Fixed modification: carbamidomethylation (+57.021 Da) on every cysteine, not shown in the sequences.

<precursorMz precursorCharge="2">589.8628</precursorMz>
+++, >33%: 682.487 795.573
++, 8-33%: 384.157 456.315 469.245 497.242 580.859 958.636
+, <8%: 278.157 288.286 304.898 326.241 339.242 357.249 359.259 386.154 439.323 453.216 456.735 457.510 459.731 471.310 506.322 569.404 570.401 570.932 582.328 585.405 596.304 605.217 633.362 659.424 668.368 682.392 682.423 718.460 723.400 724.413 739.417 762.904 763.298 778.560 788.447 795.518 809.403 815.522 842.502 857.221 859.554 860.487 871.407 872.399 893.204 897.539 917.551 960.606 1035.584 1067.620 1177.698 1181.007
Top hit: GYYIIIVPLK
Conf.: 0.99
PTMs: none; Chemical formula: C60H95N11O13; Mass error: -0.0 ppm; Share of listed intensity explained: 66%; Bonds covered: 6 of 9; Measured neutral mass: 1177.711 Da
Identified fragments:
ion	m/z
y6	682.487
y7	795.573
y8	958.636
b3	384.157
b4	497.242
y4	456.315
p-H2O 2+	580.859
a4	469.245
y3	357.249
y5	569.404
y3-H2O	339.242
y8-NH3 2+	471.310

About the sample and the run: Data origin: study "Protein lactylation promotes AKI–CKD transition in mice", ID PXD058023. Organism of origin: Mus musculus. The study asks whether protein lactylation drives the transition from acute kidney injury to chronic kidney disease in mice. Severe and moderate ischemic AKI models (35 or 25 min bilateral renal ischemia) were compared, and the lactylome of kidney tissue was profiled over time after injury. Sample details: material: kidney. Digestion protease: trypsin. MS/MS acquired on timsTOF Pro. Fragment m/z values are singly charged equivalents where a charge could be assigned, and as recorded otherwise.